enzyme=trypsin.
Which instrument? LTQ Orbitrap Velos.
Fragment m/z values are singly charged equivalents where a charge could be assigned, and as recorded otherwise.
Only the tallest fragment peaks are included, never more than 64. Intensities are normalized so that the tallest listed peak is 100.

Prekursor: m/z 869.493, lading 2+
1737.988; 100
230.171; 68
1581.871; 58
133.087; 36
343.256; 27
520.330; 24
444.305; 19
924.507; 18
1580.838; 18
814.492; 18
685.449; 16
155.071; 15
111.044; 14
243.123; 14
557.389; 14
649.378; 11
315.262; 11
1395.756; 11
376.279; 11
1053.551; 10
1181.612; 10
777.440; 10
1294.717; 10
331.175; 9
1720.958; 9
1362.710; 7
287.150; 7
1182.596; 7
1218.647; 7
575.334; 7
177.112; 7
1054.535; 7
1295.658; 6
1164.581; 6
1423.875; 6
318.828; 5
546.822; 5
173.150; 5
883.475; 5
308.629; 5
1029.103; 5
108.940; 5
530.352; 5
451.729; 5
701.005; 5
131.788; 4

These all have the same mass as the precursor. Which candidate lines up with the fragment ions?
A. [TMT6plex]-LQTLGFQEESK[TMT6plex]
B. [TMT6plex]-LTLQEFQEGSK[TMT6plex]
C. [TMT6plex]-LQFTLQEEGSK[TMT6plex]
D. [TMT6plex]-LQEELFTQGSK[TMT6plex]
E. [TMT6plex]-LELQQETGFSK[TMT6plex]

(B)

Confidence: 0.99
Annotation:
376.279 → y1
520.330 → y3
649.378 → y4
777.440 → y5
924.507 → y6
1053.551 → y7
1181.612 → y8
1395.756 → y10
343.256 → b1
444.305 → b2
557.389 → b3
685.449 → b4
814.492 → b5
1362.710 → b10
1164.581 → y8-NH3
315.262 → a1
1737.988 → precursor
230.171 → cleaved tag